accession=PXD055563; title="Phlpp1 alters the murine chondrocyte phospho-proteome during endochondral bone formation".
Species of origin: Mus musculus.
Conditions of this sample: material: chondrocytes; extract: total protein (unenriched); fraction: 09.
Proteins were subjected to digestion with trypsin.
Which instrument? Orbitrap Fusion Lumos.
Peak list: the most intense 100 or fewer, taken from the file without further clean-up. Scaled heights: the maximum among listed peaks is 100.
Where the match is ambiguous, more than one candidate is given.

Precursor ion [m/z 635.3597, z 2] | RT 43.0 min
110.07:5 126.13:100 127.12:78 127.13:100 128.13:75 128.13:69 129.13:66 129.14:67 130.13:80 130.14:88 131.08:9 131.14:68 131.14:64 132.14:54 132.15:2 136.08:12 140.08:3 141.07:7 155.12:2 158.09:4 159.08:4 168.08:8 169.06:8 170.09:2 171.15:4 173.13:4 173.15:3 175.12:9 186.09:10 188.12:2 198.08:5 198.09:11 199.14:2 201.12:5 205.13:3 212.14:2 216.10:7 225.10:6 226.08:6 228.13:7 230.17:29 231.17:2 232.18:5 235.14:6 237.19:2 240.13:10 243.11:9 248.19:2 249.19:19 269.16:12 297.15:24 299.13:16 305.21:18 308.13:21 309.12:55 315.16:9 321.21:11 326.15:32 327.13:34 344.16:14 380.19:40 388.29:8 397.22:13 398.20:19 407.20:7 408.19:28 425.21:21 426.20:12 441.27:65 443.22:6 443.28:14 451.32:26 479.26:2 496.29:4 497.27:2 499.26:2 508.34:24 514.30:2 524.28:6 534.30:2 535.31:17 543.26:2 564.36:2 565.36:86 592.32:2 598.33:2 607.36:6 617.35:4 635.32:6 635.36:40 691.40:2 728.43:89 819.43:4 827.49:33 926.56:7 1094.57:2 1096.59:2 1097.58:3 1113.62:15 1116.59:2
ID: QGGTVVYGGK[+304.2071] [secure]
Modified residues: a TMTpro tag on K10; Theoretical neutral mass: 1268.7049 Da; Precursor mass error: -0.1 ppm; Bonds covered: 8 of 9; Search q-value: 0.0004; Source protein: Alpha-aminoadipic semialdehyde dehydrogenase (Aldh7a1, Q9DBF1); Precursor neutral mass: 1268.705 Da; Residues whose order the peaks leave open: Q1-G2
Marked peaks:
451.32  y1
508.34  y2
565.36  y3
728.43  y4
827.49  y5
926.56  y6
186.09  b2
243.11  b3
344.16  b4
443.22  b5
534.30  y8-17^2+
168.08  b2-18
169.06  b2-17
225.10  b3-18
226.08  b3-17
326.15  b4-18
327.13  b4-17
425.21  b5-18
426.20  b5-17
524.28  b6-18
158.09  a2
635.36  precursor^2+
131.08  GT-28 internal
141.07  GT-18 internal
159.08  GT internal
171.15  VV-28 internal
173.13  TV-28 internal
198.09  GGT-18 internal
199.14  VV internal
201.12  TV internal
216.10  GGT internal
315.16  GGTV internal
136.08  immonium Y
305.21  tag ion
126.13  tag reporter
127.12  tag reporter
127.13  tag reporter
128.13  tag reporter
128.13  tag reporter
129.13  tag reporter
129.14  tag reporter
130.13  tag reporter
130.14  tag reporter
131.14  tag reporter
131.14  tag reporter
132.14  tag reporter
132.15  tag reporter